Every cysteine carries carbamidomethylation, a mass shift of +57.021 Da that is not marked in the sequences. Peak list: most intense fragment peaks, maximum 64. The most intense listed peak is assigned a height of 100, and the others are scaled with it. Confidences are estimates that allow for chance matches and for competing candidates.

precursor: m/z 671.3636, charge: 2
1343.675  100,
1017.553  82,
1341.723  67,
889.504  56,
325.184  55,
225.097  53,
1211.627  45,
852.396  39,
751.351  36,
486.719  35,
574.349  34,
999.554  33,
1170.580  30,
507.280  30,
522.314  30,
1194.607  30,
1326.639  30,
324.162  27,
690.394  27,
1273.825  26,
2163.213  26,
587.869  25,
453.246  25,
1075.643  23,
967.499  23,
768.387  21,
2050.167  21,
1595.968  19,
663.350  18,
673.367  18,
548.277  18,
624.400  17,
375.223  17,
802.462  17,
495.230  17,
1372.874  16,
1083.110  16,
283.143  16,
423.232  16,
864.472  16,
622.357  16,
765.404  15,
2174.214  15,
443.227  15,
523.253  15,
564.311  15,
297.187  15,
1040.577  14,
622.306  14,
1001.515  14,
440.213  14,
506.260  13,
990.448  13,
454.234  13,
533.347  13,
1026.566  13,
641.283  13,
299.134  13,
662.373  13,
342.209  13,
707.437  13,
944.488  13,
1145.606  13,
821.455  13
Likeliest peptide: (+26.02)-LGQQSIDISNIK [tentative]
Measured neutral mass: 1340.713 Da
Interpreted peaks:
mz,ion
297.187,a3
325.184,b3
453.246,b4
523.253,b5-NH3
564.311,y10-H2O++
574.349,y5
662.373,parent-H2O++
751.351,b7-NH3
768.387,b7
802.462,y7
889.504,y8
999.554,y9-H2O
1017.553,y9
1145.606,y10
1341.723,parent

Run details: Taxonomy: Mus musculus. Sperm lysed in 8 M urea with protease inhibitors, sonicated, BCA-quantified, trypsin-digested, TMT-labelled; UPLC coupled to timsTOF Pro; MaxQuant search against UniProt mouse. Experimental condition: material: sperm from caudal epididymis; time: 8 weeks old; multiplexed genotypes: Tmem232 knockout and wild type. The sample was digested using trypsin. The experiment used timsTOF Pro as its mass spectrometer. Multiply charged fragments may be listed at their singly charged m/z, since the data were charge-deconvoluted.